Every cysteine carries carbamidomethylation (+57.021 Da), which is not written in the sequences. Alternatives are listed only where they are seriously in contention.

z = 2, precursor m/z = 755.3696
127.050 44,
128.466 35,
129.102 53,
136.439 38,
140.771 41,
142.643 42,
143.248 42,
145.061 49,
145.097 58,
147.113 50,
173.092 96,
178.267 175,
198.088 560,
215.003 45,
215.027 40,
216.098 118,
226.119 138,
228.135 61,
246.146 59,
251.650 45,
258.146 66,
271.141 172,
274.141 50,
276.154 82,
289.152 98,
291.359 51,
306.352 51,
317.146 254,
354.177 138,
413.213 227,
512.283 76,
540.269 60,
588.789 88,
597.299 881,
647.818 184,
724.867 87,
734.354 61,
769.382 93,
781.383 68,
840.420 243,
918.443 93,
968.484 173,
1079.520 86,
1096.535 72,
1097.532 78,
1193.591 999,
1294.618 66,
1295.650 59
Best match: (+43.01)-TATPQQAQEVHEK
Est. probability: 0.90
Calculated monoisotopic mass: 1508.7219 Da
Precursor mass error: +1.8 ppm
Explained intensity: 77%
Taxon: Mus musculus
Precursor neutral mass: 1508.725 Da
Order not shown by the fragments: Q8-E9
Ions assigned: {"147.113": "y1", "276.154": "y2", "413.213": "y3", "512.283": "y4", "769.382": "y6", "840.420": "y7", "968.484": "y8", "1096.535": "y9", "1193.591": "y10", "597.299": "y10(2+)", "647.818": "y11(2+)", "145.061": "b1", "216.098": "b2", "317.146": "b3", "1097.532": "b10", "129.102": "y1-H2O", "258.146": "y2-H2O", "588.789": "y10-NH3(2+)", "198.088": "b2-H2O", "1079.520": "b10-H2O", "289.152": "a3", "145.097": "int(AT-CO)", "173.092": "int(AT)", "226.119": "int(PQ)", "354.177": "int(PQQ)"}

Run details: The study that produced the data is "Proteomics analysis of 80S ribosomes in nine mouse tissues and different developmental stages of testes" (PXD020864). Origin (species): Mus musculus. Cleaved with trypsin. The instrument was Orbitrap Fusion Lumos, and the fragmentation method was HCD.